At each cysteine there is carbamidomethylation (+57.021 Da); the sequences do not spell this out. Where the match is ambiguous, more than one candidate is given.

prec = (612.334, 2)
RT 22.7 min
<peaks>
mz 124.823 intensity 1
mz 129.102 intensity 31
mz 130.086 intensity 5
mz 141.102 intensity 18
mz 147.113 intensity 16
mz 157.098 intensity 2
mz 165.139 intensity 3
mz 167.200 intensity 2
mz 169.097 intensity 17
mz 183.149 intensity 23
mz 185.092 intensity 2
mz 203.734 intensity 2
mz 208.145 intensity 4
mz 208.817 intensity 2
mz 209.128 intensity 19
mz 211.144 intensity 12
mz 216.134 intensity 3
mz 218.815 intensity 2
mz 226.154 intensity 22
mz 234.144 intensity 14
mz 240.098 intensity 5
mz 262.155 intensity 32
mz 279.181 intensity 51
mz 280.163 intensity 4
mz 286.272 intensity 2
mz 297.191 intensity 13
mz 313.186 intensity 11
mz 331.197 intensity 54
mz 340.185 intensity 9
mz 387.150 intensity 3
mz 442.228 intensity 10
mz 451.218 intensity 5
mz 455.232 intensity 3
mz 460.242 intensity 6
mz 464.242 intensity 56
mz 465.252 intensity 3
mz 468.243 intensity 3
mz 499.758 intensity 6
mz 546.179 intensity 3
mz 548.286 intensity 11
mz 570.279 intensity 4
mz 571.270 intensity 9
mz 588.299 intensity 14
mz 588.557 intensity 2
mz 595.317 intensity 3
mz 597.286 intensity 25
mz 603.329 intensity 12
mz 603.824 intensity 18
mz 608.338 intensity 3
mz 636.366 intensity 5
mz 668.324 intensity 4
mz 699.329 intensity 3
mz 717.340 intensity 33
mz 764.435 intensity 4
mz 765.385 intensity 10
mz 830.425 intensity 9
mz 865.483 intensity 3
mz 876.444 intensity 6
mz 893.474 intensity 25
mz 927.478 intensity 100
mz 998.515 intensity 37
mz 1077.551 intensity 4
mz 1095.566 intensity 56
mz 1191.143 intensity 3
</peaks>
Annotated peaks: 147.113 [y1]; 234.144 [y2]; 331.197 [y3]; 460.242 [y4]; 588.299 [y5]; 717.340 [y6]; 830.425 [y7]; 927.478 [y8]; 464.242 [y8^2+]; 998.515 [y9]; 499.758 [y9^2+]; 1095.566 [y10]; 548.286 [y10^2+]; 226.154 [b2]; 297.191 [b3]; 636.366 [b6]; 764.435 [b7]; 893.474 [b8]; 1077.551 [b10]; 129.102 [y1-H2O]; 130.086 [y1-NH3]; 216.134 [y2-H2O]; 313.186 [y3-H2O]; 442.228 [y4-H2O]; 571.270 [y5-NH3]; 699.329 [y6-H2O]; 455.232 [y8-H2O^2+]; 208.145 [b2-H2O]; 209.128 [b2-NH3]; 279.181 [b3-H2O]; 280.163 [b3-NH3]; 876.444 [b8-NH3]; 603.329 [precursor-H2O^2+]; 603.824 [precursor-NH3^2+]; 141.102 [internal PA-CO]; 157.098 [internal PS-CO]; 169.097 [internal PA]; 183.149 [internal PI-CO]; 185.092 [internal PS]; 211.144 [internal PI]; 340.185 [internal PIE]; 387.150 [internal EQE]; 468.243 [internal PIEQ]; 597.286 [internal PIEQE]
Ranking:
#1 KPAPIEQEPSK (99%)
Mods: none | Monoisotopic mass: 1222.6558 Da | Intensity explained: 89% | Backbone bonds with an ion: 10 of 10 | Organism: Homo sapiens

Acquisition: The specimen is from Homo sapiens. Acquired with HCD fragmentation.